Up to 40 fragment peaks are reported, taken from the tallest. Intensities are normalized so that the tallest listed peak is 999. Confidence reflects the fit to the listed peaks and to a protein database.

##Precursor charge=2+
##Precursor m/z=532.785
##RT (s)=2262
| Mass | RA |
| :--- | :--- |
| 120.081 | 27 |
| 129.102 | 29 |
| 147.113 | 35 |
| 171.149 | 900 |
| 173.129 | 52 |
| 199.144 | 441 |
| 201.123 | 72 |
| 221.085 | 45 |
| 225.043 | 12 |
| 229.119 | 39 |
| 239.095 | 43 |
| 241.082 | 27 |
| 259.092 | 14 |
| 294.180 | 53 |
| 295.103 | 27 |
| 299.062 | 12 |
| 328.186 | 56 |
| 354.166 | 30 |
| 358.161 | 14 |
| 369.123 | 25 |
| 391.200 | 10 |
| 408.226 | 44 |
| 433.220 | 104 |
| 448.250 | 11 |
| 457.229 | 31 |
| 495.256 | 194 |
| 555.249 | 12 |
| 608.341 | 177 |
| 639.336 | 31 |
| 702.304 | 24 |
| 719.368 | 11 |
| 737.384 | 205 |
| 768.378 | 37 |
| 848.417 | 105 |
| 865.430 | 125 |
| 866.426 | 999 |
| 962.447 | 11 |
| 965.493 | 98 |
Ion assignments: [(120.081, "imm F"), (129.102, "y1-H2O"), (147.113, "y1"), (171.149, "a2"), (173.129, "LS-CO internal"), (199.144, "b2"), (201.123, "LS internal"), (229.119, "VE internal"), (241.082, "EE-H2O internal"), (259.092, "EE internal"), (294.180, "y2"), (328.186, "b3"), (358.161, "VEE internal"), (391.200, "y3-NH3"), (408.226, "y3"), (457.229, "b4"), (495.256, "y4"), (608.341, "y5"), (639.336, "b6-H2O"), (719.368, "y6-H2O"), (737.384, "y6"), (848.417, "y7-H2O"), (866.426, "y7"), (965.493, "y8")]
Top hit: VVEELSNFK
Estimated confidence: 0.99
Other possibilities: none close
Taxon: Homo sapiens

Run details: Taxon: Homo sapiens. Fragmentation was done with HCD.